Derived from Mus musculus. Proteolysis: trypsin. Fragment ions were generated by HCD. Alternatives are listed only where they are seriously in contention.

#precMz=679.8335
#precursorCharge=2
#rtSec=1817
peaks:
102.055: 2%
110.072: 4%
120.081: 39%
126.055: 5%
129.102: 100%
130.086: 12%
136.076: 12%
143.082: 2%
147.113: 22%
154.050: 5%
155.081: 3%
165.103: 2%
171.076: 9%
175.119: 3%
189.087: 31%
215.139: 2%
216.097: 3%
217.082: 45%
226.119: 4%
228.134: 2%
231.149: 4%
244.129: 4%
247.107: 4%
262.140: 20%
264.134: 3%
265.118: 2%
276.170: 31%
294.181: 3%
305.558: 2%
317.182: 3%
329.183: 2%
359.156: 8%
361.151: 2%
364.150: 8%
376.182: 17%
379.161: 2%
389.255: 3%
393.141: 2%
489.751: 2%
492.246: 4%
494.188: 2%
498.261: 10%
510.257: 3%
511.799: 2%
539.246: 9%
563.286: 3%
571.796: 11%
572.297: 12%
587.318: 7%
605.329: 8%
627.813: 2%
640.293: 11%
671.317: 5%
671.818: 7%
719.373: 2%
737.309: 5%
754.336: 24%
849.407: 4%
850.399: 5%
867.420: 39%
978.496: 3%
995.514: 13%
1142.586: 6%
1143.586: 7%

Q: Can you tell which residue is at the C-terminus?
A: Lysine, i.e. K.

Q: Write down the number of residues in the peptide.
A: Its length is 11 residues.

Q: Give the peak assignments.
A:
m/z 102.06: Imm-E
m/z 120.08: Imm-F
m/z 129.10: y1-H2O
m/z 130.09: y1-NH3
m/z 136.08: Imm-Y
m/z 147.11: y1
m/z 189.09: a2
m/z 216.10: internal NT
m/z 217.08: b2
m/z 228.13: internal LN
m/z 244.13: y2-H2O
m/z 247.11: internal TY-H2O
m/z 262.14: y2
m/z 265.12: internal TY
m/z 276.17: internal FK
m/z 329.18: internal LNT
m/z 359.16: y3-NH3
m/z 361.15: internal NTY-H2O
m/z 364.15: b3
m/z 376.18: y3
m/z 379.16: internal NTY
m/z 389.26: internal FKL
m/z 393.14: internal YND
m/z 489.75: y8-NH3(2+)
m/z 492.25: b4
m/z 494.19: internal TYND
m/z 498.26: y8(2+)
m/z 539.25: y4
m/z 563.29: y9-NH3(2+)
m/z 571.80: y9(2+)
m/z 572.30: y9(2+) isotope
m/z 587.32: b5-H2O
m/z 605.33: b5
m/z 640.29: y5
m/z 671.32: p-NH3(2+)
m/z 671.82: p-NH3(2+) isotope
m/z 719.37: b6
m/z 737.31: y6-NH3
m/z 754.34: y6
m/z 849.41: y7-H2O
m/z 850.40: y7-NH3
m/z 867.42: y7
m/z 978.50: y8-NH3
m/z 995.51: y8
m/z 1142.59: y9
m/z 1143.59: y9 isotope

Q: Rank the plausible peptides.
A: SEFKLNTYNDK (prob. 0.99)

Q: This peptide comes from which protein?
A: Collagen alpha-1(XII) chain (Col12a1, Q60847), residues 2376 to 2386.

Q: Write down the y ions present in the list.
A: y1, y2, y3, y4, y5, y6, y7, y8 and y9.

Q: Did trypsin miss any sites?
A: Missed sites: 1, after K4.

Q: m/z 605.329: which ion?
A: The signal at m/z 605.329 is annotated b5: the first 5 residues (SEFKL), charge 1+.